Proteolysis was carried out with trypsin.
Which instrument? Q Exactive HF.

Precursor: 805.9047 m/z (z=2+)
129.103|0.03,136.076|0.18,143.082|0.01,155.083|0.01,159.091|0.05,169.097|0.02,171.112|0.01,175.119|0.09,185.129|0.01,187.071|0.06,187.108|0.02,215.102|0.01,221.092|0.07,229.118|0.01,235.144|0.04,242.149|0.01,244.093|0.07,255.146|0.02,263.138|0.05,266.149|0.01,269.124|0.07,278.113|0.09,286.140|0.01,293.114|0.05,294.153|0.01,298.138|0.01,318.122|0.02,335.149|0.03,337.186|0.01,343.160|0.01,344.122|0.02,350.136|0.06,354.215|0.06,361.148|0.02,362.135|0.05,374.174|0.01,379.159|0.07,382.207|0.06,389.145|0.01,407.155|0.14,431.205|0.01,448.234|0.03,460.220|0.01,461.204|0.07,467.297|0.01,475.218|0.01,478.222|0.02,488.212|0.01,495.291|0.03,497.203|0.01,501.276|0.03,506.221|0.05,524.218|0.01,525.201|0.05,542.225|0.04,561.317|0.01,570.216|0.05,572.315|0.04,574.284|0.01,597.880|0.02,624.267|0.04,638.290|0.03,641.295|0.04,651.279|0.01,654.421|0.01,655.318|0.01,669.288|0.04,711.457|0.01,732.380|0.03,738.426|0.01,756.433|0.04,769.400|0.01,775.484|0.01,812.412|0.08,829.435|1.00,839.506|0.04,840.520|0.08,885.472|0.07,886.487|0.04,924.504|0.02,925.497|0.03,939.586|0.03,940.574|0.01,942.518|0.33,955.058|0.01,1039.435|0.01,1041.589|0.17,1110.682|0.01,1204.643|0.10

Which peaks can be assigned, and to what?
175.119	y1
335.149	y2
448.234	y3
561.317	y4
732.380	y6
829.435	y7
942.518	y8
1041.589	y9
1204.643	y10
221.092	b2
278.113	b3
407.155	b4
570.216	b5
669.288	b6
318.122	y2-NH3
431.205	y3-NH3
812.412	y7-NH3
925.497	y8-NH3
389.145	b4-H2O
651.279	b6-H2O
379.159	a4
542.225	a5
641.295	a6
155.083	int(PG)
187.071	int(GE)
235.144	int(YV-CO)
244.093	int(GGE)
263.138	int(YV)
269.124	int(PGN)
293.114	int(EY)
350.136	int(GEY)
382.207	int(IPGN)
495.291	int(PGNIL)
655.318	int(PGNILC[Carbamidomethyl])
136.076	immonium Y

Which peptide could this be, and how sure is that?
1) YGGEYVIPGNILC[Carbamidomethyl]R	0.99

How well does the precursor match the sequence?
The m/z calculates to 805.9034, so the error is +1.6 ppm.

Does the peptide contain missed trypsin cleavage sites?
None.

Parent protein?
Large ribosomal subunit protein bL27 (rpmA, A0A1I7MTP5, Hyphomicrobium facile), residues 26 to 39 (shared; other genes: 1).